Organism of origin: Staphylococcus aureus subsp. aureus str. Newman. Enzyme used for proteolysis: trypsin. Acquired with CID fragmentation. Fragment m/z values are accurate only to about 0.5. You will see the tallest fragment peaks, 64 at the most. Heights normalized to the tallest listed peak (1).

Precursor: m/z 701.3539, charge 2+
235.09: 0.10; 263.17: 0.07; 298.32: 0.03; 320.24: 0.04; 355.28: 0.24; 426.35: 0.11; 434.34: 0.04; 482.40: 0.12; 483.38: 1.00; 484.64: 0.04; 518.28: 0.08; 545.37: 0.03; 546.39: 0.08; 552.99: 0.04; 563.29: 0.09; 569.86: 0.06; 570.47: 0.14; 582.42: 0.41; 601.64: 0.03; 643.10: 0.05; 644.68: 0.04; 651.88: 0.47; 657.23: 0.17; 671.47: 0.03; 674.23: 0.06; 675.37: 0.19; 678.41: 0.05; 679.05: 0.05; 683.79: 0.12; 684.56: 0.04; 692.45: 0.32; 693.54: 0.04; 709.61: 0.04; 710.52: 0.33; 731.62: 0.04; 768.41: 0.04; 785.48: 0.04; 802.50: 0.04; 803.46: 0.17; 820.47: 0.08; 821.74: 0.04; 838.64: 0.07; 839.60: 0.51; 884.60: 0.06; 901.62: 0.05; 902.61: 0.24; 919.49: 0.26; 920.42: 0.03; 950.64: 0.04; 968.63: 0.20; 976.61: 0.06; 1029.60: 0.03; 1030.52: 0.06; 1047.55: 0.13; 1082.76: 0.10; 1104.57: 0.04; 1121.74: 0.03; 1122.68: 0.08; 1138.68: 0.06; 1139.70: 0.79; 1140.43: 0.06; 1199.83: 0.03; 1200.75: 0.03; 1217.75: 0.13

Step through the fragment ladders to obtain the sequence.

Precursor: m/z 701.3539; charge: 2+; neutral mass: 1400.693 Da.

y ladder as read from the C-terminus, with water plus a proton (19.018) as the base:
y ion 298.32: +279.30 = a gap of unknown composition
y ion 355.28: +56.96 = G
y ion 426.35: +71.07 = A
y ion 483.38: +57.03 = G
y ion 582.42: +99.04 = V
y ion 710.52: +128.10 = K/Q
y ion 839.60: +129.08 = E
y ion 968.63: +129.03 = E
y ion 1082.76: +114.13 = N
y ion 1139.70: +56.94 = G
Between the last y ion and the whole peptide (MH+): 262.00 = tentatively D + F, or D + M(+15.99), or M + M, or V + Y, order unknown

Beginning at a proton (1.007), read the b ions from the N-terminus:
b2 263.17: +262.16 = tentatively D + F, or D + M(+15.99), or M + M, or V + Y, order unknown
b3 320.24: +57.07 = G
b4 434.34: +114.10 = N
b5 563.29: +128.95 = E
b7 820.47: +257.18 = tentatively A + W, or C(+57.02) + P, or E + K/Q, or R + T, order unknown
b8 919.49: +99.02 = V
b9 976.61: +57.12 = G
b10 1047.55: +70.94 = A
b11 1104.57: +57.02 = G
b12 1217.75: +113.18 = L/I
Last b ion to MH+ minus water: 165.94 = a gap of unknown composition

Putting the steps together: [262.16 Da]GNEE(K/Q)VGAGL[165.94 Da]. This is not a full sequence. L stands for leucine or isoleucine, which have the same mass.

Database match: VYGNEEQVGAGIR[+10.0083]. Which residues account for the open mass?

- VY: calculated 262.132, observed 262.16
- R[+10.0083]: calculated 166.109, observed 165.94
Its calculated mass is 1400.692 Da, and the precursor gives 1400.693.

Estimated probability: 0.99
Identified fragments: 483.38 y5, 1139.70 y11, 839.60 y8, 651.88 y12++, 582.42 y6, 710.52 y7, 692.45 parent-H2O++, 919.49 b8, 902.61 b8-NH3, 355.28 y3, 968.63 y9, 675.37 b6-NH3, 803.46 b7-NH3, 570.47 y11++, 1217.75 b12, 1047.55 b10, 426.35 y4, 1082.76 y10, 563.29 b5, 820.47 b7, 546.39 b5-NH3, 1122.68 y11-NH3, 263.17 b2, 1030.52 b10-NH3, 976.61 b9, 901.62 b8-H2O, 320.24 b3, 950.64 y9-H2O, 802.50 b7-H2O, 1104.57 b11, 434.34 b4, 545.37 b5-H2O, 920.42 b8 13C, 1200.75 b12-NH3, 1121.74 y11-H2O, 298.32 y2, 1029.60 b10-H2O